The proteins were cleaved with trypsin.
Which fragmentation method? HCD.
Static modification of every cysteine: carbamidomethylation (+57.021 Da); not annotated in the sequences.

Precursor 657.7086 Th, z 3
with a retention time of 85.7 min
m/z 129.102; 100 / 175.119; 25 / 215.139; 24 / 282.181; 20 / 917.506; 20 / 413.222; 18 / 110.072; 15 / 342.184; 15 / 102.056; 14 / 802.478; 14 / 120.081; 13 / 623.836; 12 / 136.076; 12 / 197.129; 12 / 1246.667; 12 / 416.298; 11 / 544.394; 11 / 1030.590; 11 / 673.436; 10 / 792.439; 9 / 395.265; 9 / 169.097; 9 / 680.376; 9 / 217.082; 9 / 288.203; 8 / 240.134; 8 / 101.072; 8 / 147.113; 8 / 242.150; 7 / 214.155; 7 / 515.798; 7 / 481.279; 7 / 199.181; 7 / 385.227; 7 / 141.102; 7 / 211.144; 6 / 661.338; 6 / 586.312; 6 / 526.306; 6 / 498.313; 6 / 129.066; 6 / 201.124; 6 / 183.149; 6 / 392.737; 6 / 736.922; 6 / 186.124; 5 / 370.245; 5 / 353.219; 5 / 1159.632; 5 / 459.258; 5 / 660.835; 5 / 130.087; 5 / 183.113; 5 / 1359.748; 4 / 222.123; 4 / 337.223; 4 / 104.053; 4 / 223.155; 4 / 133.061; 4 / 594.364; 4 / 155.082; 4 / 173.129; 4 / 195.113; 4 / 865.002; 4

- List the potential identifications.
  EIKQLLSELDEEKKIR
How sure: high, 99%
Alternatives: none

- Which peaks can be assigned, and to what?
  101.07  imm. Q
102.06  a1+
175.12  y1+
215.14  a2+
288.20  y2+
337.22  y5++
353.22  b3-H2O+
370.25  IKQ internal
392.74  y6-H2O++
416.30  y3+
459.26  y7++
481.28  b4-H2O+
515.80  y8++
544.39  y4+
594.36  b5-H2O+
623.84  y10++
673.44  y5+
680.38  y11++
736.92  y12++
792.44  y13-NH3++
802.48  y6+
865.00  y14++
917.51  y7+
1030.59  y8+
1159.63  y9+
1246.67  y10+
1359.75  y11+

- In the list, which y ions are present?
  y1, y2, y3, y4, y5, y6, y7, y8, y9, y10, y11, y12 and y14.